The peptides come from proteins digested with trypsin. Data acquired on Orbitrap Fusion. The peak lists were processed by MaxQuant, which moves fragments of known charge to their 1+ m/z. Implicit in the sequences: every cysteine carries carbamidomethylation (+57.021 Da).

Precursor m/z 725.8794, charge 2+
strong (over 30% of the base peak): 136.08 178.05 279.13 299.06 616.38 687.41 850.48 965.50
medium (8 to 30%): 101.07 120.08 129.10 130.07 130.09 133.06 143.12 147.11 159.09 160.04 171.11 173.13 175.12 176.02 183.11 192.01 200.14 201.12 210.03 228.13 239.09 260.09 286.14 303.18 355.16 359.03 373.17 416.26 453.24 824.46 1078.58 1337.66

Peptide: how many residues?
13 residues in total.

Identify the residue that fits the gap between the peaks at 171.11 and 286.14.
Difference 115.03, in line with aspartate (D) (residue mass 115.03).

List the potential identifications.
IGDSLDYASLIQR
Confidence: very strong

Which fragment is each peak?
101.07 -> immonium Q, 136.08 -> immonium Y, 143.12 -> a2, 171.11 -> b2, 173.13 -> internal SL-CO, 175.12 -> y1, 183.11 -> internal SL-H2O, 201.12 -> internal SL, 260.09 -> internal GDS, 286.14 -> b3, 303.18 -> y2, 355.16 -> b4-H2O, 373.17 -> b4, 416.26 -> y3, 616.38 -> y5, 687.41 -> y6, 850.48 -> y7, 965.50 -> y8, 1078.58 -> y9, 1337.66 -> y12